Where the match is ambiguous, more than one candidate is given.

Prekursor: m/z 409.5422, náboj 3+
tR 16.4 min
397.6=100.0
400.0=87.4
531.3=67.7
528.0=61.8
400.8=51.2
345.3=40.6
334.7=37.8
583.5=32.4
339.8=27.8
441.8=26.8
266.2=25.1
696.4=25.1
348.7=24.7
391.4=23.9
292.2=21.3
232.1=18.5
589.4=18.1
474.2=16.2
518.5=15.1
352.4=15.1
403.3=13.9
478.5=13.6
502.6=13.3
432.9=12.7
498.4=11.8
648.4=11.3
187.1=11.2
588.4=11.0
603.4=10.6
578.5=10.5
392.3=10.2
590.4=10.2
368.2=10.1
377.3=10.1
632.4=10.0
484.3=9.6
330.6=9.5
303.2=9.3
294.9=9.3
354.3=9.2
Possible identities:
- ATTHEGVGEIGR (prob. 0.99)
Modifications: none
Chemical formula: C50H83N17O19
Mass error: -0.3 ppm
Explained intensity: 41%
Interpreted peaks: y2 at 232.1, y5++ at 266.2, b7-H2O++ at 339.8, y3 at 345.3, b7++ at 348.7, b8-H2O++ at 368.2, b8++ at 377.3, b9-H2O++ at 432.9, b9++ at 441.8, y4 at 474.2, b10++ at 498.4, y10++ at 528.0, y5 at 531.3, y11++ at 578.5, b7 at 696.4

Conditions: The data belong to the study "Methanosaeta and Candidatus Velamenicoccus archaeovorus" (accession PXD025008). The peptides result from digestion with trypsin. Fragmentation by CID; spectra measured on LTQ Orbitrap Velos. Low-resolution MS/MS; allow 0.5 m/z on fragment masses.